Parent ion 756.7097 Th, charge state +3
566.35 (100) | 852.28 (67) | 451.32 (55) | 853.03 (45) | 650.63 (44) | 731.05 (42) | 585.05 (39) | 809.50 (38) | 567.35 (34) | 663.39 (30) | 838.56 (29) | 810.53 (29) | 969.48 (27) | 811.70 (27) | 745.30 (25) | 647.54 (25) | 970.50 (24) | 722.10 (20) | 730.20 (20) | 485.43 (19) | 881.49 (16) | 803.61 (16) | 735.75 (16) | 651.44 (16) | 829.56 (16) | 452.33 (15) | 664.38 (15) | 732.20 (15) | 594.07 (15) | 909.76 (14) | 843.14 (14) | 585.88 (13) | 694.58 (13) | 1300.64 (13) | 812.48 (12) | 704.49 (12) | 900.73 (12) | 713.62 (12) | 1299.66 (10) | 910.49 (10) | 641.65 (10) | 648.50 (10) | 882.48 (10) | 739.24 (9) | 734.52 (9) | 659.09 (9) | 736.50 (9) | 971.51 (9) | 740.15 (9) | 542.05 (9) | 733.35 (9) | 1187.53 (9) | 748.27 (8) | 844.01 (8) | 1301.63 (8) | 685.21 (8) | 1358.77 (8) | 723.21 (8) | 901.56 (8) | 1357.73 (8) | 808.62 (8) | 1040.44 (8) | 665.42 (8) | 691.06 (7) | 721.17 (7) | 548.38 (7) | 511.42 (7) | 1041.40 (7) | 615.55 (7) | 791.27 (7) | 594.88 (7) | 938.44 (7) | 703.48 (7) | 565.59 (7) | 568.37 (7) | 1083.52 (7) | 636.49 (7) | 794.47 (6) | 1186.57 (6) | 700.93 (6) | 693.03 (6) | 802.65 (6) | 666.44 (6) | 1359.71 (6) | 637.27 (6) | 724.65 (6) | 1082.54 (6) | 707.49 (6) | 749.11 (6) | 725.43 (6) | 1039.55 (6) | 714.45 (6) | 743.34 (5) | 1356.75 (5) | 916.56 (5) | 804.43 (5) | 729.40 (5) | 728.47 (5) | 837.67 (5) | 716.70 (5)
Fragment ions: y1+ 451.32; y2+ 566.35; y4+ 809.50; y5+ 969.48; y5++ 485.43; y6+ 1082.54; y7++ 615.55; y9++ 694.58; y11++ 803.61; b4+ 663.39; b6+ 881.49; b7+ 938.44; b8+ 1039.55; b9+ 1186.57; b9++ 594.07; b10+ 1299.66; b10++ 650.63; b13++ 852.28; y2-H2O+ 548.38; b9-H2O++ 585.05; y1+ isotope 452.33; y2+ isotope 567.35; b4+ isotope 664.38; b6+ isotope 882.48
Candidates, best first:
  (tmtpro)-GMGLSMGTM(ox)IC(cam)GWDK(tmtpro) - confident, 99%
PTMs: a TMTpro tag on the N-terminus, oxidation on M9, carbamidomethylation on C11 and a TMTpro tag on K15 | Calculated mass: 2267.1068 Da | Error: +0.2 ppm | Share of listed intensity explained: 42% | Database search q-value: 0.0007 | From protein: Proteasome subunit beta type-5 (PSMB5, P28074) | Protein positions: 151-165 | Measured neutral mass: 2267.107 Da

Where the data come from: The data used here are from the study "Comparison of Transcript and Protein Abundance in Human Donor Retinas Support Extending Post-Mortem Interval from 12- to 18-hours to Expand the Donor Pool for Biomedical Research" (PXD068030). Sample species: Homo sapiens. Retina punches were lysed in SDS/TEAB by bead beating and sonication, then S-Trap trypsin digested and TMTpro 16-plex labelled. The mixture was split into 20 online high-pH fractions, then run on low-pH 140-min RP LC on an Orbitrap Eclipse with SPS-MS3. Digested with trypsin. Setup: Orbitrap Eclipse, CID. Fragment m/z values are accurate only to about 0.5.